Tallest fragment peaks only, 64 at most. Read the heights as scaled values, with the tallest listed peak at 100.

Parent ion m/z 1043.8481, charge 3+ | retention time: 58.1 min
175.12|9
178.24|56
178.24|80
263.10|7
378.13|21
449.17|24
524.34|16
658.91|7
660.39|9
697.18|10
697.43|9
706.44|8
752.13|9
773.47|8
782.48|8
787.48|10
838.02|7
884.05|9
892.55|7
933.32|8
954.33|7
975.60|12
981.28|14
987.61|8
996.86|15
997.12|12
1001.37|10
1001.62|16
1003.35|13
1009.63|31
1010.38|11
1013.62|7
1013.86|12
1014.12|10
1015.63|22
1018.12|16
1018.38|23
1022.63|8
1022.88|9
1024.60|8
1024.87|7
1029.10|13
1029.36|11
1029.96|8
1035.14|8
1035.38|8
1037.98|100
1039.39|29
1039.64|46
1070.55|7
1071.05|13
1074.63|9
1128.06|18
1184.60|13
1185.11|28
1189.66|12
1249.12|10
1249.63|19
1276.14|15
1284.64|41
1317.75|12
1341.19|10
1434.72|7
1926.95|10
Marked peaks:
- y(1) +R, 175.12
- y(5), 660.39
- y(6) +I, 773.47
- y(8) +TL, 987.61
- y(9) +S, 1074.63
- y(10) +D, 1189.66
- y(11) +K, 1317.75
- y(18)++, 1070.55
- y(19)++ +D, 1128.06
- y(20)++ +L, 1184.60
- y(21)++ +E, 1249.12
- y(22)++ +A, 1284.64
- y(23)++ +I, 1341.19
- b(2) +FD, 263.10
- b(3) +D, 378.13
- b(4) +A, 449.17
- y(22)-NH3++, 1276.14
- y(18)++ isotope, 1071.05
- y(20)++ isotope, 1185.11
- y(21)++ isotope, 1249.63
Proposed sequence: FDDAIAELDTLNEDSYKDSTLIMQLLR, 0.99
Molecular formula: C136H217N33O49S | Monoisotopic mass: 3128.5224 Da | Error: +0.0 ppm | Intensity explained: 28% | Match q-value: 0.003 | Observed mass: 3128.522 Da | Order not shown by the fragments: F1-D2, T10-Y16, T20-L21, M23-L26

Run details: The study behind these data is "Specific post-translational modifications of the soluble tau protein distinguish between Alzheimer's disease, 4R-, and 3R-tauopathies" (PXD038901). The sample analysed here came from Homo sapiens. Conditions of this sample: material: post mortem brain cortex. The digesting enzyme was trypsin. The instrument was Orbitrap Fusion Lumos, and the fragmentation method was HCD.